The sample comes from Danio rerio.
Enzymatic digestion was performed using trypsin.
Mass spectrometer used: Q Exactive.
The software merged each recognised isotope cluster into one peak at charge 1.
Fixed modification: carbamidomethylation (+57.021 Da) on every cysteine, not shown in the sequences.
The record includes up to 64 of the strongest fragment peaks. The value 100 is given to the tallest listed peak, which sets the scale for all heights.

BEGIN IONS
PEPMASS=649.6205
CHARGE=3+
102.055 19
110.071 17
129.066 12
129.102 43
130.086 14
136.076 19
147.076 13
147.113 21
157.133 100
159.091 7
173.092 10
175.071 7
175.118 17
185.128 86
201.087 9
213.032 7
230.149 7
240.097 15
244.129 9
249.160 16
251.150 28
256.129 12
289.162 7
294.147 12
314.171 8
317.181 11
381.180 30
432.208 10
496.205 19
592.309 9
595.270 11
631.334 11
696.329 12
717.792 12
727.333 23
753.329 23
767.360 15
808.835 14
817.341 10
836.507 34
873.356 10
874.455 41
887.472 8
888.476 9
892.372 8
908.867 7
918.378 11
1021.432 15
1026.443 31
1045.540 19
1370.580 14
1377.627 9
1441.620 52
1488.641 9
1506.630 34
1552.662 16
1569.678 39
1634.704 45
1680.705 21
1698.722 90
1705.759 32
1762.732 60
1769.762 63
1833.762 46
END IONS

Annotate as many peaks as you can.
  147.11 y1 +K
  294.15 y2 +M(ox)
  381.18 y3 +S
  496.21 y4 +D
  595.27 y5 +V
  717.79 y11^2
  817.34 y13^2 +QA
  1762.73 y14 +E
  1833.76 y15 +A
  185.13 b2 +LA
  314.17 b3 +E
  129.10 y1-H2O
  130.09 y1-NH3
  230.15 y2-CH4SO
  317.18 y3-CH4SO
  432.21 y4-CH4SO
  240.10 y4-NH3^2
  1370.58 y11-CH4SO
  1441.62 y12-CH4SO
  1569.68 y13-CH4SO
  808.84 y13-NH3^2
  1698.72 y14-CH4SO
  873.36 y14-NH3^2
  1769.76 y15-CH4SO
  908.87 y15-NH3^2
  892.37 b15-NH3^2
  157.13 a2
  102.06 imm E
  136.08 imm Y

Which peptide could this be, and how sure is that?
LAEQAERYDEM(ox)VDSM(ox)K (very strong, 99%)

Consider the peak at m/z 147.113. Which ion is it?
The ion y1 accounts for m/z 147.113: the last residue (K), charge 1+.

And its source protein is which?
14-3-3 protein epsilon (ywhae1, Q7ZW20), residues 13 to 28.

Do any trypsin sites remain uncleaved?
Yes; the enzyme missed 1, after R7.

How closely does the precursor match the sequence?
That is an error of 0.0 ppm, since the calculated m/z is 649.6205.